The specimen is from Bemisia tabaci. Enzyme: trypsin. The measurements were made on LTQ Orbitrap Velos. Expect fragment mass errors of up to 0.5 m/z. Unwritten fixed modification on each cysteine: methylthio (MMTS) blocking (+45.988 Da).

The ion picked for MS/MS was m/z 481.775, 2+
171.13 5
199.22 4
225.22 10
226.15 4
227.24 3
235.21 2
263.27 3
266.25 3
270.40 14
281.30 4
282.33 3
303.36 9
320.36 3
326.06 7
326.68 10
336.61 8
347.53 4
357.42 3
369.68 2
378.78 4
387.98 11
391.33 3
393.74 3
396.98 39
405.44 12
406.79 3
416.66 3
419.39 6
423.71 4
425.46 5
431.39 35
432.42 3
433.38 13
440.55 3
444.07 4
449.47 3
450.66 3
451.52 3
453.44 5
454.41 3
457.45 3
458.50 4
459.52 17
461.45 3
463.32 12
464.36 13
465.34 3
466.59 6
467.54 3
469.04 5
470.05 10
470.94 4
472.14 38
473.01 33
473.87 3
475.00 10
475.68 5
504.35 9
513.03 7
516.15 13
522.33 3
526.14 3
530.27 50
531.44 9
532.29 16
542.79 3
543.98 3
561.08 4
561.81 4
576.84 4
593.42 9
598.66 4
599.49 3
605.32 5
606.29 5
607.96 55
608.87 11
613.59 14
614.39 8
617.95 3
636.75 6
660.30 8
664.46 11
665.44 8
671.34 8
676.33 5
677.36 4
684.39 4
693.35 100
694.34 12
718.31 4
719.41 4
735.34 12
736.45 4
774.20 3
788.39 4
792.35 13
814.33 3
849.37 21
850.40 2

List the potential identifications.
IGVYVQQR
Confidence in the match: confident
Close rivals: n/a

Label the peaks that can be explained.
303.36 y2, 431.39 y3, 530.27 y4, 693.35 y5, 792.35 y6, 396.98 y6^2, 849.37 y7, 171.13 b2, 270.40 b3, 433.38 b4, 532.29 b5, 660.30 b6, 788.39 b7, 432.42 y3 M+1, 531.44 y4 M+1, 694.34 y5 M+1, 850.40 y7 M+1

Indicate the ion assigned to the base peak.
Identity of m/z 693.35: y5 - the last 5 residues (YVQQR), charge 1+.

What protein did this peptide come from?
histidine--tRNA ligase (BEMITA_LOCUS2075, A0A9P0A1Z4), residues 271 to 278.